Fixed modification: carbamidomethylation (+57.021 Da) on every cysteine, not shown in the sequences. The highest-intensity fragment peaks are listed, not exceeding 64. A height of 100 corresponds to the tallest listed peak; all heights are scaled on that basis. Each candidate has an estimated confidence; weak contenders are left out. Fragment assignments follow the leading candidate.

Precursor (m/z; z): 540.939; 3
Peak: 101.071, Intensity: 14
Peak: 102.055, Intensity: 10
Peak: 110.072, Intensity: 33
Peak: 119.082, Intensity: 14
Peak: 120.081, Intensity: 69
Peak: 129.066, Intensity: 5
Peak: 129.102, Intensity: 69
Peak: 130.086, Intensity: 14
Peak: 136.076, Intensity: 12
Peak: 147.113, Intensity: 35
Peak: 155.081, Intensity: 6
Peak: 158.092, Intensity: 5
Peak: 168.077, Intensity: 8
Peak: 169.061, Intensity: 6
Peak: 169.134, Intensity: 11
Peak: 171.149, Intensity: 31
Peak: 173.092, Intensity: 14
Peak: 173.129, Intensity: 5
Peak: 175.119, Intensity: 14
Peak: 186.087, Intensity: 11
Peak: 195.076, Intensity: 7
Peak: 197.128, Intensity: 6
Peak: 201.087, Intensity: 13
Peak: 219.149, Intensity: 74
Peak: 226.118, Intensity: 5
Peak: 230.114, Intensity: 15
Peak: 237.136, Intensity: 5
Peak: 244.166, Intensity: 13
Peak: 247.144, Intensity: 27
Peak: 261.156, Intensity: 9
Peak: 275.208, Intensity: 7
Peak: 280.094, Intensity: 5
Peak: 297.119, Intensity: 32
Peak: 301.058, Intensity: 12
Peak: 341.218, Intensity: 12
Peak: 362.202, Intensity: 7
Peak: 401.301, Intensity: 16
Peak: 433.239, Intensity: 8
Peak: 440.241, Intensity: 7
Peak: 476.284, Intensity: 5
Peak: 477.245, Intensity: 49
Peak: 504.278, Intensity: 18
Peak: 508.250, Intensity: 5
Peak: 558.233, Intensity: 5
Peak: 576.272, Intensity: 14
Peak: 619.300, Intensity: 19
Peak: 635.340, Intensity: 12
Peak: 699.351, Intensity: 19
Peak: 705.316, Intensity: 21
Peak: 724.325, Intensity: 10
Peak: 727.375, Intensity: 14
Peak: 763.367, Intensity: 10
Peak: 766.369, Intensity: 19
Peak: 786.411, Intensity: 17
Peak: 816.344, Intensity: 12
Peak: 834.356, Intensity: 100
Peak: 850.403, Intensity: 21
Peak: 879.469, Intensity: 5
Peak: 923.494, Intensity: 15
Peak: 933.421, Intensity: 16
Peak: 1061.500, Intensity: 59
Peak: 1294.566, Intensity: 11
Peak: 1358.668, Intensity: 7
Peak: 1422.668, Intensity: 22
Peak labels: 102.055 is Imm-E | 110.072 is Imm-H | 129.102 is y1-H2O | 130.086 is y1-NH3 | 147.113 is y1 | 171.149 is a2 | 244.166 is y2 | 341.218 is y3 | 699.351 is y6 | 1294.566 is y11 | 1358.668 is y12-CH4SO | 1422.668 is y12
Proposed peptide: VVKEDDVHPM(+15.99)NPPK, fairly confident, 90%
Modified residues: oxidation on M10 | Formula: C70H113N19O23S | Cleavages seen: 6 of 13 | Measured neutral mass: 1619.795 Da

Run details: The sample comes from Danio rerio. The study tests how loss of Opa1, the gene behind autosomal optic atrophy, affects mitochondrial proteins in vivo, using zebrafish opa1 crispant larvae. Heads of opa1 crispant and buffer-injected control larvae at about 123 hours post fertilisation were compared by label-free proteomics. Sample conditions: material: larval heads. Digestion of the proteins employed trypsin. Which instrument? Q Exactive. These are deconvoluted peaks, so an ion of higher charge, the precursor included, can appear at its 1+ m/z.